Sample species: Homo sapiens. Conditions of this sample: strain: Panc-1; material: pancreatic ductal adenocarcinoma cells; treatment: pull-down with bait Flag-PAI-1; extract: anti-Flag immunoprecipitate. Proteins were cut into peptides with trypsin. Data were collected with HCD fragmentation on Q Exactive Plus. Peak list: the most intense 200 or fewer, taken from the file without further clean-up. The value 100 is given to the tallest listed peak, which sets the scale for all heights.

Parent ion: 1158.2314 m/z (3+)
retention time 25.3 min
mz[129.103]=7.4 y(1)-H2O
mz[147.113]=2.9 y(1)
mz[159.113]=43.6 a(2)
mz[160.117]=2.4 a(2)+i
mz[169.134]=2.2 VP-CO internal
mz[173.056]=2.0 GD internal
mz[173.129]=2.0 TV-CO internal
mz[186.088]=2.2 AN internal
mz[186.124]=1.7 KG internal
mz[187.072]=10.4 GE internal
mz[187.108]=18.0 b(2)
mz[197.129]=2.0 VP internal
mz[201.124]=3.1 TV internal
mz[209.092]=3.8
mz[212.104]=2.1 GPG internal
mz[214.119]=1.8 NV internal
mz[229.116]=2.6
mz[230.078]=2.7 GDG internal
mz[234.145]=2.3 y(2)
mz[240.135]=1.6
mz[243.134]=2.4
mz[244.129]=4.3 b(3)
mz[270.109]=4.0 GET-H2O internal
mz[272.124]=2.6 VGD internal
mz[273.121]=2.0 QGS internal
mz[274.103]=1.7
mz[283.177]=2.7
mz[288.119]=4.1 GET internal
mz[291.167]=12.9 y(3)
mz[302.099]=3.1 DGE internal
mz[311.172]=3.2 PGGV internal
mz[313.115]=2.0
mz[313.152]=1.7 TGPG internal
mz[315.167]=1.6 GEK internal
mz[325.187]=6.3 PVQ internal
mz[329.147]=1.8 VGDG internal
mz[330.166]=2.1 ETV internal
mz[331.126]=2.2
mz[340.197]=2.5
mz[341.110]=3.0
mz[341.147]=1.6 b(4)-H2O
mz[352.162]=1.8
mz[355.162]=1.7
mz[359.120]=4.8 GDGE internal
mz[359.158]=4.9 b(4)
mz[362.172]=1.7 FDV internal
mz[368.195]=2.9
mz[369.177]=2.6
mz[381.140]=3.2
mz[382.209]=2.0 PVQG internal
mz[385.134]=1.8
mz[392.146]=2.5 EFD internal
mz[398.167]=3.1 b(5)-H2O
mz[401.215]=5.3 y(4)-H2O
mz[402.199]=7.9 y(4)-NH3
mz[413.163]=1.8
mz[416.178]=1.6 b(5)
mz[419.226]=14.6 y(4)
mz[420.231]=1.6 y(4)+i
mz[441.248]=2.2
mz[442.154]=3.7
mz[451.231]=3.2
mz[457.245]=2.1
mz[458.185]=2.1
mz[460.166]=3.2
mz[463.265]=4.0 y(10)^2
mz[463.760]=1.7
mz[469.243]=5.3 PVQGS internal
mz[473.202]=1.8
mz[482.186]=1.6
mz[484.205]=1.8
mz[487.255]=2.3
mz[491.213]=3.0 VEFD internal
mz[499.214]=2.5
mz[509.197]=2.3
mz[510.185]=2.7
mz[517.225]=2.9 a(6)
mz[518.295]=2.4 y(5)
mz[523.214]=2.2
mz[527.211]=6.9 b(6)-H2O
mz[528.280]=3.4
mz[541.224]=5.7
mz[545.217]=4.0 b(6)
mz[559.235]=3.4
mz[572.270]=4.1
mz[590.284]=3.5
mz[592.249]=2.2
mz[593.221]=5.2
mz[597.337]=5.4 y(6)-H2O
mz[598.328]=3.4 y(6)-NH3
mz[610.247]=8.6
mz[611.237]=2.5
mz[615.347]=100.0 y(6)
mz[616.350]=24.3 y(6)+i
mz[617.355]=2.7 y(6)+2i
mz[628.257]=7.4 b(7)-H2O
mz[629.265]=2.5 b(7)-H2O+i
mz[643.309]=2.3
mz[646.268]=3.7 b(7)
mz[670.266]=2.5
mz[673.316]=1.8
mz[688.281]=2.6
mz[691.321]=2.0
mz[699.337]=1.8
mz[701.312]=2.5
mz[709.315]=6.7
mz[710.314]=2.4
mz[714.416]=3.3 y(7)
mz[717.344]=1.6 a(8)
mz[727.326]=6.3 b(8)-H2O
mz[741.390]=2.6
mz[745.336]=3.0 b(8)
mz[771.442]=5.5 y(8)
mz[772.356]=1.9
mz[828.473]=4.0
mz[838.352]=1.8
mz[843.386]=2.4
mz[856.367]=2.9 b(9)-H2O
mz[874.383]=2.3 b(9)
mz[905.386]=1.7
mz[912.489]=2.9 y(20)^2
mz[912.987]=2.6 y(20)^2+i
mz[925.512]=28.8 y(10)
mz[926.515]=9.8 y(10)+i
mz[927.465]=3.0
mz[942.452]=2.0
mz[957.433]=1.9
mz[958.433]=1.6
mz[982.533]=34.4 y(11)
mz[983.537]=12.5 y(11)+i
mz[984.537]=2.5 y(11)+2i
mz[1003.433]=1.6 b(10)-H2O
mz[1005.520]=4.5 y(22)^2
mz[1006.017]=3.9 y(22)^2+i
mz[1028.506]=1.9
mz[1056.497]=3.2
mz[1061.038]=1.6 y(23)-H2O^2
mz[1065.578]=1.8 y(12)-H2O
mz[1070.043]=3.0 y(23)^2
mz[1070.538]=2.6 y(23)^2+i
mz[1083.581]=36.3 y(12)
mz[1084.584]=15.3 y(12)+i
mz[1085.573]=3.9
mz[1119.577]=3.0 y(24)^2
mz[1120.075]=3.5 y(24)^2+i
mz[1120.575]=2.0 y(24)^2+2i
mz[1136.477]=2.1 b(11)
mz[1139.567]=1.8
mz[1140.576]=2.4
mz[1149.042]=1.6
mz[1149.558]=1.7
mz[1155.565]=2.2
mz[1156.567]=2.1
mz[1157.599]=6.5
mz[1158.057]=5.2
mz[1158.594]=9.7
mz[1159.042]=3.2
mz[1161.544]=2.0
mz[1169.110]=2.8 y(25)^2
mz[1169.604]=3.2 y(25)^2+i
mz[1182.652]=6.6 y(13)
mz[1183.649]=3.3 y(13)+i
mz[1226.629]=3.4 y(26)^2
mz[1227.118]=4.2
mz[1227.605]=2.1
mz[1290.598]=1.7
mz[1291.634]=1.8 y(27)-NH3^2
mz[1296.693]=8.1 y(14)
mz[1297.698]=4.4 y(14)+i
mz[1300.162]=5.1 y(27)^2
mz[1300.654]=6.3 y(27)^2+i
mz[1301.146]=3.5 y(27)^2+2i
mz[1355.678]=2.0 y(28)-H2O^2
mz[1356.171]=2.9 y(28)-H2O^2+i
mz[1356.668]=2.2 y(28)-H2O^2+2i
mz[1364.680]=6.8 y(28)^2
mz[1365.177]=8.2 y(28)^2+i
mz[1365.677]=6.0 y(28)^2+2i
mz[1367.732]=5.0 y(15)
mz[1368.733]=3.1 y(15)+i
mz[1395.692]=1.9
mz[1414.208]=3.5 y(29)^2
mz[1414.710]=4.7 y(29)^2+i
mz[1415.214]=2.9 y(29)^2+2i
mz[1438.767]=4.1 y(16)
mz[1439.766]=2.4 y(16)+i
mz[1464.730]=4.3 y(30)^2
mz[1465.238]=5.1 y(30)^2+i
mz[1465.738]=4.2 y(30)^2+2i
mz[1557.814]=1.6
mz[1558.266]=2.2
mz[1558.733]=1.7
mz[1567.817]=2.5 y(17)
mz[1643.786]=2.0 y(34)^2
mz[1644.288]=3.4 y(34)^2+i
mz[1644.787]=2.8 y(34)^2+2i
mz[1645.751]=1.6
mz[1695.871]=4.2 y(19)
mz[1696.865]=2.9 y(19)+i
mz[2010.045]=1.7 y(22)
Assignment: SVGDGETVEFDVVEGEKGAEAANVTGPGGVPVQGSK
Confidence: secure
Calculated monoisotopic mass: 3471.6642 Da
Precursor mass error: +2.4 ppm
Bonds covered: 31 of 35
Protein match: Y-box-binding protein 1 (YBX1, P67809)
Organism: Homo sapiens
Precursor neutral mass: 3471.672 Da
Stretches of unproven order: S1-V2, G15-E16, G18-A19, P27-G28